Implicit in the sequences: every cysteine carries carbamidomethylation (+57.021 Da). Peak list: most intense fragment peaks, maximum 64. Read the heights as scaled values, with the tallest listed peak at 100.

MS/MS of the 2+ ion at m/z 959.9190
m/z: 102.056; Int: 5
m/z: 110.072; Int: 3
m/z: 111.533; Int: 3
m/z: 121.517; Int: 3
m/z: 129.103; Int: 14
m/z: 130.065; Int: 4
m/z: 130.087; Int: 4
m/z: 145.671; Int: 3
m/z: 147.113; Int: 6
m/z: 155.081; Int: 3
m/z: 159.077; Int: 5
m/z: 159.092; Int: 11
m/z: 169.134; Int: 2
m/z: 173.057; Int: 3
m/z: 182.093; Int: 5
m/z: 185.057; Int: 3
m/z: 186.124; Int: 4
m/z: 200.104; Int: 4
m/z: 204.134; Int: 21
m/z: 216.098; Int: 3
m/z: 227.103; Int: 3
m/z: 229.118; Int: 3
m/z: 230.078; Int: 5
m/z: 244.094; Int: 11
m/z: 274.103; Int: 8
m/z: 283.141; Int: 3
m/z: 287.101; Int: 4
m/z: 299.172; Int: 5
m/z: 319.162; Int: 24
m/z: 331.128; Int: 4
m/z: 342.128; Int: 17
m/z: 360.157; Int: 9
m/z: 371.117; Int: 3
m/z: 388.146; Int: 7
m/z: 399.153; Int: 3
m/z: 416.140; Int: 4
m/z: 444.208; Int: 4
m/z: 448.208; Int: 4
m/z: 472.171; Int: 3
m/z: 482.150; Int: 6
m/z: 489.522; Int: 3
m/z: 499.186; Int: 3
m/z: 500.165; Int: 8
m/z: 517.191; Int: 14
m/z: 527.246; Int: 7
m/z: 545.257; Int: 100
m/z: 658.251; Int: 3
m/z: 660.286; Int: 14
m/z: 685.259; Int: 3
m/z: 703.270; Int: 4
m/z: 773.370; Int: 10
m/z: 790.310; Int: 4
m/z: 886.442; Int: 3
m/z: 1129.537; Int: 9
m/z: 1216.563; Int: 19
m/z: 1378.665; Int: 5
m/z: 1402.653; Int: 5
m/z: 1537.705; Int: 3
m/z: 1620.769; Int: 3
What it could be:
1. TGDNEWSGGEILDPEN[+0.9840]GK: 0.99
Modified residues: deamidation on N16; Chemical formula: C80H119N21O34; Monoisotopic mass: 1917.8228 Da; Error: +0.3 ppm; Matched intensity: 82%; Neutral mass: 1917.823 Da; Order taken from the database: T1-G2, G8-E10
Annotation:
102.06 E immonium
129.10 y1-H2O
130.09 y1-NH3
147.11 y1
159.08 b2
159.09 W immonium
173.06 int(GD)
186.12 y2-H2O
204.13 y2
216.10 int(NE-CO)
227.10 int(PE)
229.12 int(LD)
230.08 int(DN)
244.09 int(NE)
274.10 b3
287.10 int(GDN)
319.16 y3
331.13 int(SGGE)
342.13 int(DPE)
371.12 b4-NH3
388.15 b4
399.15 int(PEN[+0.9840]G)
416.14 int(GDNE)
448.21 y4
499.19 b5-H2O
500.17 b5-NH3
517.19 b5
527.25 y5-H2O
545.26 y5
660.29 y6
685.26 b6-H2O
703.27 b6
773.37 y7
790.31 b7
886.44 y8
1129.54 y11
1216.56 y12
1402.65 y13

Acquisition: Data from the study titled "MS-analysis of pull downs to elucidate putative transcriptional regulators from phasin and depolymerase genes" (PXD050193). The sample was taken from Cupriavidus necator H16. Recorded for this sample: strain: Re2058/pCB113 (derived from H16); material: promoter pull-down eluate from crude protein extract; medium: mineral salts medium with canola oil and urea; treatment: promoter DNA pull-down. enzyme=trypsin. The mass spectrometer was Q Exactive HF. Fragments with a clear isotope pattern were recalculated as singly charged ions.